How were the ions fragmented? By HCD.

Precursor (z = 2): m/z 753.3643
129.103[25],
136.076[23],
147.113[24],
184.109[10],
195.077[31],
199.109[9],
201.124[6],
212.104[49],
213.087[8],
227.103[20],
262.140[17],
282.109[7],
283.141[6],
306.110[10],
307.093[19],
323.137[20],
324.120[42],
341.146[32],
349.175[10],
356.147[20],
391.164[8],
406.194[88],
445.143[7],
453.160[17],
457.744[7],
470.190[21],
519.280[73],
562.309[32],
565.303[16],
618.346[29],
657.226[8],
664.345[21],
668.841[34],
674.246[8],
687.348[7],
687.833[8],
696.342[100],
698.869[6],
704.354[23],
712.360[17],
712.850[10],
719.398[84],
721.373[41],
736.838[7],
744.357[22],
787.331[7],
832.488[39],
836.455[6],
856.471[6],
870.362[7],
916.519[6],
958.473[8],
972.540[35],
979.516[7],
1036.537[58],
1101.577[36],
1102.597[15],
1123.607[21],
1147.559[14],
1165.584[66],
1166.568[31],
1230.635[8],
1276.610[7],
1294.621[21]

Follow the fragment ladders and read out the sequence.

Taking the precursor at m/z 753.3643 with its charge of 2+, we get a neutral mass of 1504.714 Da.

y ladder (C-terminus first), start = water + proton (19.018):
y1 147.113: +128.095 = K
y2 262.140: +115.027 = D
y3 349.175: +87.035 = S
y4 406.194: +57.019 = G
y5 519.280: +113.086 = L/I
y6 618.346: +99.066 = V
y7 719.398: +101.052 = T
y8 832.488: +113.090 = L/I
y9 979.516: +147.028 = M(+15.99)
y10 1036.537: +57.021 = G
y11 1165.584: +129.047 = E
y12 1294.621: +129.037 = E
Step from the final y ion to the whole peptide (MH+): 211.10 = maybe N + P; order not shown

In the b series, reading runs from the N-terminus and begins at a proton (1.007):
b2 212.104: +211.097 = maybe N + P; order not shown
b3 341.146: +129.042 = E
b4 470.190: +129.044 = E
b6 674.246: +204.056 = maybe G + M(+15.99); order not shown
b7 787.331: +113.085 = L/I

Combined: [211.097 Da]EEGM[+15.9949]LTVLGSDK. These steps give only the mass of each gap. Mass does not tell L from I, so L stands for either.

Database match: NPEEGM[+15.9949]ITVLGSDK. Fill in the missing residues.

211.097: NP, 211.096 by calculation
Peptide mass: 1504.708 Da (calculated).

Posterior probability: 0.99
Fragment ions: 129.10 y1-H2O; 147.11 y1; 184.11 a2; 195.08 b2-NH3; 199.11 internal-PE-CO; 201.12 internal-TV; 212.10 b2; 227.10 internal-PE; 262.14 y2; 323.14 b3-H2O; 324.12 b3-NH3; 341.15 b3; 349.18 y3; 356.15 internal-PEE; 406.19 y4; 453.16 b4-NH3; 470.19 b4; 519.28 y5; 618.35 y6; 657.23 b6-NH3; 664.35 y13-CH4SO++; 674.25 b6; 687.83 y13-NH3++; 696.34 y13++; 719.40 y7; 744.36 precursor-H2O++; 787.33 b7; 832.49 y8; 870.36 b8-H2O; 972.54 y10-CH4SO; 979.52 y9; 1036.54 y10; 1101.58 y11-CH4SO; 1147.56 y11-H2O; 1165.58 y11; 1276.61 y12-H2O; 1294.62 y12